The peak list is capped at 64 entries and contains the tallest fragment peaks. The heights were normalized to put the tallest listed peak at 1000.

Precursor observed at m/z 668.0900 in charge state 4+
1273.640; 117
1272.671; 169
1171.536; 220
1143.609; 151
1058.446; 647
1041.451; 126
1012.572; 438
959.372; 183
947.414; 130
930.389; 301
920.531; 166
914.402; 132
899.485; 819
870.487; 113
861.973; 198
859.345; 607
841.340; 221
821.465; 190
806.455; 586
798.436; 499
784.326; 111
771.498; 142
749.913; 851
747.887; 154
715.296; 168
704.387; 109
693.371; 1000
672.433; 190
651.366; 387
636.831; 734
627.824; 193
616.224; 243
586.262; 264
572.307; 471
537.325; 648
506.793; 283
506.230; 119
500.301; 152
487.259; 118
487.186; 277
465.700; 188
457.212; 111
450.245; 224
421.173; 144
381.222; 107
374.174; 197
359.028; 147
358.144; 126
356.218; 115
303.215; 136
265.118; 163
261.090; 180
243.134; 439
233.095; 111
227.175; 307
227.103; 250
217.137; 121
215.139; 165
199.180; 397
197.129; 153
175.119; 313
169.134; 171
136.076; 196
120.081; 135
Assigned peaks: y1 +R at 175.119; y2 +K at 303.215; y4 +PH at 537.325; y5 +N at 651.366; y6 +F at 798.436; y7 +T at 899.485; y7²⁺ at 450.245; y8 +L at 1012.572; y8²⁺ at 506.793; y9 +M at 1143.609; y9²⁺ at 572.307; y10²⁺ +E at 636.831; y11²⁺ +L at 693.371; y12²⁺ +L at 749.913; y13²⁺ +L at 806.455; y14²⁺ +Q at 870.487; b2 +VP at 197.129; b4 +EM at 457.212; b6 +EE at 715.296; b8 +SG at 859.345; b9 +A at 930.389; b10 +Q at 1058.446; b11 +L at 1171.536; y10-H2O²⁺ at 627.824; y14-NH3²⁺ at 861.973; b7-H2O at 784.326; b8-H2O at 841.340; a2 at 169.134; internal LL-CO at 199.180; internal LT at 215.139; internal PE at 227.103; internal LL at 227.175; internal EM-CO at 233.095; internal LE at 243.134; internal EM at 261.090; internal LLE at 356.218; internal PEM at 358.144; internal LEM at 374.174; internal PEME at 487.186; internal LLEM at 487.259; internal PEMEE at 616.224; imm. F at 120.081
Candidates, best first:
1. VPEMEESGAQLLLEMLTFNPHKR [fair, 80%]
2. PVEMEESGAQLLLEMLTFNPHKR [speculative, 20%]
These differ by one swap of neighbours.
Observed mass: 2668.331 Da

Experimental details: The sample was prepared from Homo sapiens. Fragmentation method: HCD.